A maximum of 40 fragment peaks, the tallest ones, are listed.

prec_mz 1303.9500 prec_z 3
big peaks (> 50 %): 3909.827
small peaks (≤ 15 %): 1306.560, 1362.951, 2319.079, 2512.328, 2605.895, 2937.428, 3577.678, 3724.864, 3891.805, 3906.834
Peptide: FVSSSSSGAYGGGYGGVLTASDGLLAGNEKLTM[Oxidation]QNLNDR (confidence 0.60); or other (confidence 0.40)
Peak labels: 2937.428 (y29)

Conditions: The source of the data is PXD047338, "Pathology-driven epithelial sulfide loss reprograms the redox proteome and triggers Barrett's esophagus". In terms of species, the sample is from Homo sapiens. Sample details: material: esophageal biopsy. The protein sample was treated with trypsin for digestion. The instrument used was timsTOF Pro 2.